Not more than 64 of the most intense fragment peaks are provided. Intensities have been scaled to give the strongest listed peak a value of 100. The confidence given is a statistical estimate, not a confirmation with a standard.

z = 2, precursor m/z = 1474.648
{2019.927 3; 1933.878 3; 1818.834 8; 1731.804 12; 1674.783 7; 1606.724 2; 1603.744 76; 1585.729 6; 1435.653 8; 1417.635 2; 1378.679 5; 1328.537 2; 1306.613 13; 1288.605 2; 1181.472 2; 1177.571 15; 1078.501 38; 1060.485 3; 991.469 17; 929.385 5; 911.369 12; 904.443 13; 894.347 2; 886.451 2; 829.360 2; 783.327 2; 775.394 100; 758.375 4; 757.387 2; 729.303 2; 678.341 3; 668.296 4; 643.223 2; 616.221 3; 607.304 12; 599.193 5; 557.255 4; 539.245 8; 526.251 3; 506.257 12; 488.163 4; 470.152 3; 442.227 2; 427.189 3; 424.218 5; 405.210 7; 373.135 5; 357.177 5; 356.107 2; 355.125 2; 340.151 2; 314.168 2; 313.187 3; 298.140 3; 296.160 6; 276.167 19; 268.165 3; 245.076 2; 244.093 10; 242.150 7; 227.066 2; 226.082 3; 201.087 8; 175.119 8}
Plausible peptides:
  EALQDENESNSGAPAEEVSSEPATTETR - 0.99
PTMs: none; Share of listed intensity explained: 90%; Backbone bonds with an ion: 22 of 27; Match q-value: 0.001; Observed mass: 2947.281 Da; Order not shown by the fragments: E1-A2, E6-E8, S9-N10, P14-A15
Marked peaks:
* 175.119 = y_1
* 201.087 = b_2
* 227.066 = int(DE-H2O)
* 242.150 = int(LQ)
* 244.093 = int(QD)
* 245.076 = int(DE)
* 276.167 = y_2
* 296.160 = b_3-H2O
* 298.140 = int(PAE)
* 313.187 = int(ALQ)
* 314.168 = b_3
* 355.125 = int(QDE-H2O)
* 357.177 = int(LQD)
* 373.135 = int(QDE)
* 405.210 = y_3
* 424.218 = b_4-H2O
* 442.227 = b_4
* 488.163 = int(DENE)
* 506.257 = y_4
* 526.251 = int(PAEEV)
* 539.245 = b_5-H2O
* 557.255 = b_5
* 607.304 = y_5
* 678.341 = y_6
* 757.387 = y_7-H2O
* 758.375 = y_7-NH3
* 775.394 = y_7
* 904.443 = y_8
* 911.369 = b_8-H2O
* 929.385 = b_8
* 991.469 = y_9
* 1060.485 = y_10-H2O
* 1078.501 = y_10
* 1177.571 = y_11
* 1288.605 = y_12-H2O
* 1306.613 = y_12
* 1417.635 = y_13-H2O
* 1435.653 = y_13
* 1585.729 = y_15-H2O
* 1603.744 = y_15
* 1674.783 = y_16
* 1731.804 = y_17
* 1818.834 = y_18
* 2019.927 = y_20

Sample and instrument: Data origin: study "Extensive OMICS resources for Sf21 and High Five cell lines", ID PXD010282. The study's record names Spodoptera frugiperda and Trichoplusia ni. Conditions of this sample: strain: Sf21; material: cells; extract: tryptic peptides, high pH reversed-phase prefractionated; method: MaxQuant Andromeda peak list, HCD FTMS. The digesting enzyme was trypsin. Multiply charged fragments may be listed at their singly charged m/z, since the data were charge-deconvoluted.